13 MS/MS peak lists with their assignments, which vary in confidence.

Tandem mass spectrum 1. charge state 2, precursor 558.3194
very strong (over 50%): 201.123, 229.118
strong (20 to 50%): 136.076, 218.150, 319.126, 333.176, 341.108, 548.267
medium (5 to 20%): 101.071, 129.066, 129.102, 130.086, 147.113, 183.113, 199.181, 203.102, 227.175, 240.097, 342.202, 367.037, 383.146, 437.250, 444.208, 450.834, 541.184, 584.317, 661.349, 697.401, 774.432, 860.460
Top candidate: DILLISQN[+0.9840]AK
Certainty: firm
Matched intensity: 62% | Cleavages seen: 7 of 9 | Measured neutral mass: 1114.624 Da
Fragment assignments: 147.113 [y1], 218.150 [y2], 333.176 [y3], 548.267 [y5], 661.349 [y6], 774.432 [y7], 229.118 [b2], 342.202 [b3], 129.102 [y1-H2O], 130.086 [y1-NH3], 444.208 [y4-NH3], 201.123 [a2], 199.181 [internal IL-CO], 227.175 [internal IL], 101.071 [Imm-Q]

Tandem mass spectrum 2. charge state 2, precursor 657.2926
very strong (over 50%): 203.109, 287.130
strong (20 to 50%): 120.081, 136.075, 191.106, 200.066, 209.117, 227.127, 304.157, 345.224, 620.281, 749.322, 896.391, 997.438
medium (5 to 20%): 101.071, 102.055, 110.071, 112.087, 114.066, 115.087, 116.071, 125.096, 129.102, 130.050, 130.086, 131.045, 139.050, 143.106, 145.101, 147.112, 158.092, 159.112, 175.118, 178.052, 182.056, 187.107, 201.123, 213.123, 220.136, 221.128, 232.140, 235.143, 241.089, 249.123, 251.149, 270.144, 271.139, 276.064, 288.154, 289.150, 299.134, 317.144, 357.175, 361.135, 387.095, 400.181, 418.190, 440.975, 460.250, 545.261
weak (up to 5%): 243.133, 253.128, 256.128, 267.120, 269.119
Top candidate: [+43.0058]-SSVTFEC[+57.0215]DLGR
Certainty: good
Matched intensity: 36% | Cleavages seen: 9 of 10 | Measured neutral mass: 1312.571 Da
Fragment assignments: 175.118 [y1], 232.140 [y2], 345.224 [y3], 460.250 [y4], 620.281 [y5], 749.322 [y6], 896.391 [y7], 997.438 [y8], 131.045 [b1], 317.144 [b3], 418.190 [b4], 158.092 [y1-NH3], 200.066 [b2-H2O], 299.134 [b3-H2O], 400.181 [b4-H2O], 289.150 [a3], 270.144 [internal SVT-H2O], 288.154 [internal SVT], 102.055 [Imm-E], 112.087 [Imm-R-NH3], 120.081 [Imm-F]

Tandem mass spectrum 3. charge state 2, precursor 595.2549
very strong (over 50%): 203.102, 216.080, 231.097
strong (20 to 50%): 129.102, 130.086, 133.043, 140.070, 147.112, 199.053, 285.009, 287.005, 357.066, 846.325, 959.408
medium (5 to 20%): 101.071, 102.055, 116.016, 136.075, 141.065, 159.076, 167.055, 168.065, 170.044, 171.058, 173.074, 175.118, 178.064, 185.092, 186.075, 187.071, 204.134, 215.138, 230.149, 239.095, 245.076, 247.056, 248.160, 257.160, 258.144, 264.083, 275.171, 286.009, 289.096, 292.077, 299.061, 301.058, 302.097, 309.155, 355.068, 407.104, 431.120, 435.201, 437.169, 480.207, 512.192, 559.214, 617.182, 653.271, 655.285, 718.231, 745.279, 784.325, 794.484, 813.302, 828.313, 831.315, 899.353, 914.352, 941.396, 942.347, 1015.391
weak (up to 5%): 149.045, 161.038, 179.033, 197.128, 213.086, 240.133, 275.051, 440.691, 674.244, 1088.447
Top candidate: TELTADC[+57.0215]ETK with a sodium ion in place of a proton (+21.982 Da); the site is not settled
Certainty: good
Measured neutral mass: 1188.495 Da
Fragment assignments: 147.112 [y1], 248.160 [y2], 674.244 [y5], 745.279 [y6], 846.325 [y7], 959.408 [y8], 480.207 [y8++], 1088.447 [y9], 231.097 [b2], 653.271 [b6], 813.302 [b7], 942.347 [b8], 129.102 [y1-H2O], 130.086 [y1-NH3], 230.149 [y2-H2O], 828.313 [y7-H2O], 941.396 [y8-H2O], 213.086 [b2-H2O], 203.102 [a2], 914.352 [a8], 102.055 [Imm-E], 133.043 [Imm-C(cam)]

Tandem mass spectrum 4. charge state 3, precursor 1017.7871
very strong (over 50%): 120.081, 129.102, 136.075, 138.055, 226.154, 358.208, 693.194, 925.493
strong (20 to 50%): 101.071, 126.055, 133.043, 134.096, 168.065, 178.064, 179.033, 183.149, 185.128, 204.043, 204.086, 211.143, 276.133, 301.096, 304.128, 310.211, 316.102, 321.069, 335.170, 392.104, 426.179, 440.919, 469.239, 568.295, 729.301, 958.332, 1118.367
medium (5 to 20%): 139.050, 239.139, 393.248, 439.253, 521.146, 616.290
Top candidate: C[+57.0215]C[+57.0215]AEGDPPAC[+57.0215]YGTVLAEFQPLVEEPKN
Certainty: good
Matched intensity: 47% | Cleavages seen: 9 of 26 | Measured neutral mass: 3050.339 Da
Fragment assignments: 358.208 [y3], 616.290 [y5], 925.493 [y8], 321.069 [b2], 392.104 [b3], 521.146 [b4], 693.194 [b6], 958.332 [b9], 1118.367 [b10], 469.239 [y4-H2O], 133.043 [a1], 310.211 [internal PLV], 426.179 [internal PPAC[+57.0215]], 439.253 [internal PLVE], 568.295 [internal PLVEE], 101.071 [Imm-Q], 120.081 [Imm-F], 136.075 [Imm-Y]

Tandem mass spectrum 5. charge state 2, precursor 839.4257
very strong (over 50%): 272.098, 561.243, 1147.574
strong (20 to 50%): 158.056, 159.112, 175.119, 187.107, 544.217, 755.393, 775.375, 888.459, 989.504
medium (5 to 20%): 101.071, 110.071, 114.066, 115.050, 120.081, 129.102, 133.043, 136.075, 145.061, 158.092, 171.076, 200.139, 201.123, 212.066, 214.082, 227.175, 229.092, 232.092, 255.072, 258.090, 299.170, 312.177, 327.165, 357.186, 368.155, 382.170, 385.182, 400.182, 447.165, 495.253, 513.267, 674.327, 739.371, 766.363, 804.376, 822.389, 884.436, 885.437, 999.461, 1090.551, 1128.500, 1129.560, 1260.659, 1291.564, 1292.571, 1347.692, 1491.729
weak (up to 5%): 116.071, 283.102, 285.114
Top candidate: [+43.0058]-NNLFKDEPFAQRR
Certainty: fair
Measured neutral mass: 1676.837 Da
Fragment assignments: 175.119 [y1], 158.056 [b1], 272.098 [b2], 385.182 [b3], 775.375 [b6], 158.092 [y1-NH3], 255.072 [b2-NH3], 368.155 [b3-NH3], 357.186 [a3], 101.071 [Imm-Q], 120.081 [Imm-F]

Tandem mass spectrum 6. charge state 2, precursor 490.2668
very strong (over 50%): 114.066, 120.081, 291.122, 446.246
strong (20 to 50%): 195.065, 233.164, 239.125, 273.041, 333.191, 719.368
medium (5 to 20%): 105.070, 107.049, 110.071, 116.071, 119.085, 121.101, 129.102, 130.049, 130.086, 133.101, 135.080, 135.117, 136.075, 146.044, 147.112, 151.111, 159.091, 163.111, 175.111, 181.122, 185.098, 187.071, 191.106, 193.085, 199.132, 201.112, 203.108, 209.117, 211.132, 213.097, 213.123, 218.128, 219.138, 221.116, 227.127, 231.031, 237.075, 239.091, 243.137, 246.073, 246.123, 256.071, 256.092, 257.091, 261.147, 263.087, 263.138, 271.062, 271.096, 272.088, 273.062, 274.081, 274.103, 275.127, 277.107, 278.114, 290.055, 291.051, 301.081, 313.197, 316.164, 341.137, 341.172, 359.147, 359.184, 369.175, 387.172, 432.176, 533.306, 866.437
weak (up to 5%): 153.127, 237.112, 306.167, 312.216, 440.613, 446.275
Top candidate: LFGESLWK
Certainty: good
Matched intensity: 23% | Cleavages seen: 6 of 7 | Measured neutral mass: 978.519 Da
Fragment assignments: 147.112 [y1], 333.191 [y2], 446.275 [y3], 533.306 [y4], 719.368 [y6], 866.437 [y7], 129.102 [y1-H2O], 130.086 [y1-NH3], 316.164 [y2-NH3], 233.164 [a2], 256.092 [internal GES-H2O], 274.103 [internal GES], 120.081 [Imm-F], 159.091 [Imm-W]

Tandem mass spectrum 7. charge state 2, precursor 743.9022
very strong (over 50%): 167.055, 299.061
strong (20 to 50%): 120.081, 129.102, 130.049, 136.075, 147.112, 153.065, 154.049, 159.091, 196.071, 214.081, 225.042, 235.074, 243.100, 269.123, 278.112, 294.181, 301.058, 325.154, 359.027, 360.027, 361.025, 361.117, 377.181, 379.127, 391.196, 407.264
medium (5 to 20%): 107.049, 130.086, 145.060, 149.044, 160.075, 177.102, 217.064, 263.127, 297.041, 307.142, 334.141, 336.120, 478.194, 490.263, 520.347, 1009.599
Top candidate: [+43.0058]-TSM[+15.9949]VLVNYLLFK
Certainty: good
Matched intensity: 40% | Cleavages seen: 7 of 11 | Measured neutral mass: 1485.790 Da
Fragment assignments: 147.112 [y1], 294.181 [y2], 407.264 [y3], 520.347 [y4], 1009.599 [y8], 145.060 [b1], 379.127 [b3], 478.194 [b4], 129.102 [y1-H2O], 130.086 [y1-NH3], 214.081 [b2-H2O], 361.117 [b3-H2O], 334.141 [internal SM[+15.9949]V], 377.181 [internal VNY], 391.196 [internal NYL], 490.263 [internal LVNY], 120.081 [Imm-F], 136.075 [Imm-Y]

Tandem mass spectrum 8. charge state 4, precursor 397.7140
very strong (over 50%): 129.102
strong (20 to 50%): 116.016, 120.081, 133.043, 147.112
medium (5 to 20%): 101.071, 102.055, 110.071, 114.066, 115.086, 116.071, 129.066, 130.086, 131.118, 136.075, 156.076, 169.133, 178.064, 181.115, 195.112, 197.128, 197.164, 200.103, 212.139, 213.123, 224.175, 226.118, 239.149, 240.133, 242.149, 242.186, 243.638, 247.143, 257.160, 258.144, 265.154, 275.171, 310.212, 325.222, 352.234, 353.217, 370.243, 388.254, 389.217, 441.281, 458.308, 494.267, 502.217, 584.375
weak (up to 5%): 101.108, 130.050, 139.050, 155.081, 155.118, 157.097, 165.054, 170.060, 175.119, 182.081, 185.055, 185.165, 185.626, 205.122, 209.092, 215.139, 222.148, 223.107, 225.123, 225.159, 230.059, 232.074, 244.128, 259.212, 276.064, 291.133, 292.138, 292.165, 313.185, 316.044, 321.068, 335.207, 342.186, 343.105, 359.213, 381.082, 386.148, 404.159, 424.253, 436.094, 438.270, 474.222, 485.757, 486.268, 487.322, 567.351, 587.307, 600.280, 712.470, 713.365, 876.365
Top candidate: KLQAC[+57.0215]C[+57.0215]DKPVLQK
Certainty: firm
Matched intensity: 49% | Cleavages seen: 10 of 12 | Measured neutral mass: 1586.827 Da
Fragment assignments: 147.112 [y1], 275.171 [y2], 388.254 [y3], 487.322 [y4], 584.375 [y5], 712.470 [y6], 494.267 [y8++], 242.186 [b2], 370.243 [b3], 185.626 [b3++], 441.281 [b4], 876.365 [b7], 129.102 [y1-H2O], 130.086 [y1-NH3], 257.160 [y2-H2O], 258.144 [y2-NH3], 567.351 [y5-NH3], 485.757 [y8-NH3++], 224.175 [b2-H2O], 225.159 [b2-NH3], 352.234 [b3-H2O], 353.217 [b3-NH3], 424.253 [b4-NH3], 212.139 [b4-H2O++], 101.108 [a1], 310.212 [internal PVL], 313.185 [internal LQA], 325.222 [internal KPV], 404.159 [internal C[+57.0215]DK], 436.094 [internal C[+57.0215]C[+57.0215]D], 438.270 [internal PVLQ], 101.071 [Imm-Q], 133.043 [Imm-C(cam)]

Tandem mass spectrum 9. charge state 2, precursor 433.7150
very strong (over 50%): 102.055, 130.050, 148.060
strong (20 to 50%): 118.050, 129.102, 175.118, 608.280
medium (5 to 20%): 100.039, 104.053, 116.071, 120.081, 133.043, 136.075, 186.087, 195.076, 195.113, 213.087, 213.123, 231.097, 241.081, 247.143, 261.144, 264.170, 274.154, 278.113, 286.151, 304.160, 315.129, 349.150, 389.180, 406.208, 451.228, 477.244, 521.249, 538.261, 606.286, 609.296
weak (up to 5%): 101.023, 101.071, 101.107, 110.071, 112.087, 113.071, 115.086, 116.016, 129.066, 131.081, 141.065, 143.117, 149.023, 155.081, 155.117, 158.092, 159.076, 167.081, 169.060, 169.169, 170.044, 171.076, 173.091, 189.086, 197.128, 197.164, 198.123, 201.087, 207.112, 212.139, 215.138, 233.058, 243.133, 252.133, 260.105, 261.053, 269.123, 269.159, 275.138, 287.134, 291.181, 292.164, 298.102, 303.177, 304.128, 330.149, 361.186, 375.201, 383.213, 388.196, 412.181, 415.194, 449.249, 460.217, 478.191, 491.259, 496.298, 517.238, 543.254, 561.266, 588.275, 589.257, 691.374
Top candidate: KYNAELE
Certainty: firm
Matched intensity: 45% | Cleavages seen: 5 of 6 | Measured neutral mass: 865.415 Da
Fragment assignments: 148.060 [y1], 261.144 [y2], 292.164 [b2], 406.208 [b3], 477.244 [b4], 606.286 [b5], 130.050 [y1-H2O], 243.133 [y2-H2O], 274.154 [b2-H2O], 275.138 [b2-NH3], 388.196 [b3-H2O], 389.180 [b3-NH3], 460.217 [b4-NH3], 588.275 [b5-H2O], 589.257 [b5-NH3], 101.107 [a1], 264.170 [a2], 449.249 [a4], 315.129 [internal NAE], 349.150 [internal YNA], 478.191 [internal YNAE], 102.055 [Imm-E], 136.075 [Imm-Y]

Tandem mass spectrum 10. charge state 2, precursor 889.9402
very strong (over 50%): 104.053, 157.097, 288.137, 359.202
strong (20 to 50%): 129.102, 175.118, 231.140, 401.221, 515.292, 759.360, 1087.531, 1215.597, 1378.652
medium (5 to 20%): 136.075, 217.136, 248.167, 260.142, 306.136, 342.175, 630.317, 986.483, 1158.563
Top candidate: [+43.0058]-LMIYGATNLEDGVPSR
Certainty: good
Matched intensity: 89% | Cleavages seen: 12 of 15 | Measured neutral mass: 1777.866 Da
Fragment assignments: 175.118 [y1], 359.202 [y3], 515.292 [y5], 630.317 [y6], 759.360 [y7], 986.483 [y9], 1087.531 [y10], 1158.563 [y11], 1215.597 [y12], 1378.652 [y13], 157.097 [b1], 288.137 [b2], 401.221 [b3], 342.175 [y3-NH3], 129.102 [a1], 260.142 [a2], 104.053 [Imm-M], 136.075 [Imm-Y]

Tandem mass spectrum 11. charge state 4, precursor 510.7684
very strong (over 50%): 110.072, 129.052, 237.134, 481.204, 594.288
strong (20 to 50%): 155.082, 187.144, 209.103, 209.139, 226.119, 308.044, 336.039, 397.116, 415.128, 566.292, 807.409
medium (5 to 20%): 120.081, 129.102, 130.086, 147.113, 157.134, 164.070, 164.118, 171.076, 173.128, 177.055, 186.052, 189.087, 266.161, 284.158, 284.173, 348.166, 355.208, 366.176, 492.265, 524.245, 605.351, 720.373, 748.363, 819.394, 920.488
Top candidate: HVEDLPGALSTLSDLHAHK
Certainty: firm
Matched intensity: 67% | Cleavages seen: 14 of 18 | Measured neutral mass: 2039.044 Da
Fragment assignments: 147.113 [y1], 284.173 [y2], 355.208 [y3], 492.265 [y4], 605.351 [y5], 720.373 [y6], 807.409 [y7], 920.488 [y8], 237.134 [b2], 366.176 [b3], 481.204 [b4], 594.288 [b5], 748.363 [b7], 819.394 [b8], 129.102 [y1-H2O], 130.086 [y1-NH3], 266.161 [y2-H2O], 348.166 [b3-H2O], 209.139 [a2], 566.292 [a5], 155.082 [internal PG], 171.076 [internal ST-H2O], 189.087 [internal ST], 209.103 [internal HA], 226.119 [internal PGA], 110.072 [Imm-H]

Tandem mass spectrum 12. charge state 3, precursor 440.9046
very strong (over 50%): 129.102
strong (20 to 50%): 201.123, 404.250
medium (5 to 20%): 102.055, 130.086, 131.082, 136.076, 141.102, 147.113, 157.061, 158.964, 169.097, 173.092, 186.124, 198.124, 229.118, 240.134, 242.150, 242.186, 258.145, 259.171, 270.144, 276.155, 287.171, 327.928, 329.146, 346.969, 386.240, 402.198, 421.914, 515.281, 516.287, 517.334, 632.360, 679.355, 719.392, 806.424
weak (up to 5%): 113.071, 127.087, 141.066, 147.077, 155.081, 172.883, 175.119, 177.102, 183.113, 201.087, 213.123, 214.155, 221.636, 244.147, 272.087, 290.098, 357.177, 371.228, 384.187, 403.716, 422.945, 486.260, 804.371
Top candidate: [+57.0215]-TKDLSSDIKEK
Certainty: fair
Measured neutral mass: 1319.692 Da
Fragment assignments: 147.113 [y1], 276.155 [y2], 404.250 [y3], 517.334 [y4], 259.171 [y4++], 632.360 [y5], 719.392 [y6], 806.424 [y7], 403.716 [y7++], 287.171 [b2], 402.198 [b3], 515.281 [b4], 258.145 [b4++], 804.371 [b7], 129.102 [y1-H2O], 130.086 [y1-NH3], 386.240 [y3-H2O], 270.144 [b2-NH3], 384.187 [b3-H2O], 131.082 [a1], 272.087 [internal SSD-H2O], 290.098 [internal SSD], 371.228 [internal IKE], 102.055 [Imm-E]

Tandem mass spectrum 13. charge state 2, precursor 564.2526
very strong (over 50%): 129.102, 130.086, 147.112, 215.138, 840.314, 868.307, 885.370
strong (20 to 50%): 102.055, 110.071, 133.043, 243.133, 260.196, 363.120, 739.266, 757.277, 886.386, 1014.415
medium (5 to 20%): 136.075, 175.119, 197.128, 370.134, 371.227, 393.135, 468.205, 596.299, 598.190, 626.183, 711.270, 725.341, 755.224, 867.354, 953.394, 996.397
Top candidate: LEC[+57.0215]EANEIK and a sodium ion in place of a proton (+21.982 Da), position not fixed by the fragments
Certainty: good
Measured neutral mass: 1126.491 Da
Fragment assignments: 147.112 [y1], 260.196 [y2], 596.299 [y5], 725.341 [y6], 885.370 [y7], 1014.415 [y8], 243.133 [b2], 868.307 [b7], 129.102 [y1-H2O], 130.086 [y1-NH3], 867.354 [y7-H2O], 996.397 [y8-H2O], 215.138 [a2], 840.314 [a7], 102.055 [Imm-E], 133.043 [Imm-C(cam)]

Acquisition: Taxon: Rattus norvegicus. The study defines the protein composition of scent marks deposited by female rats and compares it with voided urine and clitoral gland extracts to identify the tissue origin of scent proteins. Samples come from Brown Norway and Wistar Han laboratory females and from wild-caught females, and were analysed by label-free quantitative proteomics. Cleaved with trypsin.